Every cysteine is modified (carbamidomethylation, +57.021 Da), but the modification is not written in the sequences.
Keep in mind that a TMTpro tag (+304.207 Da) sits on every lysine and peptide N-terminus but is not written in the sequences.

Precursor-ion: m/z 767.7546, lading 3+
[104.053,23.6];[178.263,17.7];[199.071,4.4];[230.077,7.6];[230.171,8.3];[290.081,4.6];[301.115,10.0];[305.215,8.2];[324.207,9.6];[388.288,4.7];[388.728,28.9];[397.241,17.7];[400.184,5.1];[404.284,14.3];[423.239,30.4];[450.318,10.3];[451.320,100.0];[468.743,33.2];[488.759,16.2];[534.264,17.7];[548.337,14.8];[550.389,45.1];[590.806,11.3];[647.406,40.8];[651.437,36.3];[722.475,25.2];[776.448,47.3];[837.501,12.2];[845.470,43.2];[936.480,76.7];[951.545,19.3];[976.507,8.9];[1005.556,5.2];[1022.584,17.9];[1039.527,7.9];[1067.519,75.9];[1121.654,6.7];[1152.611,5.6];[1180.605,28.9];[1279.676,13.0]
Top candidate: VSGVECMIVANDATVK
How sure: firm, 99%
Monoisotopic mass: 2300.2365 Da | Mass error: +2.4 ppm | Cleavages seen: 14 of 15 | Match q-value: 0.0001 | Protein's organism: Mus musculus
Fragment assignments:
- M immonium, 104.053
- int(ND), 230.077
- int(EC), 290.081
- int(AND), 301.115
- cleaved tag, 305.215
- int(VAND), 400.184
- b1, 404.284
- y1, 451.320
- b3, 548.337
- y2, 550.389
- b4, 647.406
- y3, 651.437
- y4, 722.475
- b5, 776.448
- y5, 837.501
- b6, 936.480
- y6, 951.545
- y7-NH3, 1005.556
- y7, 1022.584
- a7, 1039.527
- b7, 1067.519
- y8, 1121.654
- a8, 1152.611
- b8, 1180.605
- b9, 1279.676

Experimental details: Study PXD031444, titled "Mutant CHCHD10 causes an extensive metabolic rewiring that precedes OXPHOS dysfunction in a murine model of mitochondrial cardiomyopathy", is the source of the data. The sample comes from Mus musculus. Experimental condition: material: heart. Enzymatic digestion was performed using trypsin. The fragmentation method was HCD, and the measurements were made on Orbitrap Fusion Lumos.